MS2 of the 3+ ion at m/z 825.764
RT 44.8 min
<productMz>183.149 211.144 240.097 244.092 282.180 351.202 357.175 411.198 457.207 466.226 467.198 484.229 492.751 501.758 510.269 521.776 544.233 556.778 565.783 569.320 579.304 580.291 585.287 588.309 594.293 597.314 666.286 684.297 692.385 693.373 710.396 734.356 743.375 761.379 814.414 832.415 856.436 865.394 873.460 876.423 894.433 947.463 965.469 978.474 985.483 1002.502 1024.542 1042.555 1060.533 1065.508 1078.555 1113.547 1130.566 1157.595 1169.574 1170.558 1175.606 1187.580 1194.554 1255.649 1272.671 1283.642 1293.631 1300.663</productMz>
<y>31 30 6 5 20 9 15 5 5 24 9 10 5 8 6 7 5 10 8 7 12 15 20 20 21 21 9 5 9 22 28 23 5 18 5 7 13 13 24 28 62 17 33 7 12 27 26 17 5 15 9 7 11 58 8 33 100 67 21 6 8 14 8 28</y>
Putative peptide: QAFHILYEQGIPLAPLW[+31.9898]DFGK - very likely, 90%
Modified residues: dioxidation on W17; Calculated mass: 2474.2634 Da; Share of listed intensity explained: 79%; Cleavages seen: 14 of 20; Measured neutral mass: 2474.270 Da
Fragment ions: y3 at 351.202, y4 at 466.226, y5 at 684.297, y7 at 894.433, y8 at 965.469, y9 at 1078.555, y10 at 1175.606, y10^2 at 588.309, b4 at 484.229, b5 at 597.314, b6 at 710.396, b7 at 873.460, b8 at 1002.502, b8^2 at 501.758, b9 at 1130.566, b9^2 at 565.783, b10 at 1187.580, b10^2 at 594.293, b11 at 1300.663, y5-H2O at 666.286, y7-H2O at 876.423, y8-H2O at 947.463, y10-H2O at 1157.595, b4-NH3 at 467.198, b5-H2O at 579.304, b5-NH3 at 580.291, b6-H2O at 692.385, b6-NH3 at 693.373, b7-NH3 at 856.436, b8-NH3 at 985.483, b8-H2O^2 at 492.751, b9-H2O^2 at 556.778, b10-H2O at 1169.574, b10-NH3 at 1170.558, b10-H2O^2 at 585.287, b11-NH3 at 1283.642, a5 at 569.320, a11 at 1272.671, int(IP-CO) at 183.149, int(IP) at 211.144, int(PLA) at 282.180

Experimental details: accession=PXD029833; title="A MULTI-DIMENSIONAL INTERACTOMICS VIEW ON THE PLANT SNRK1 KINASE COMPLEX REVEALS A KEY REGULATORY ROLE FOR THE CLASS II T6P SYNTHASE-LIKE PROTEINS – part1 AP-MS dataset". The sample analysed here came from Arabidopsis thaliana. Enzyme used for proteolysis: trypsin.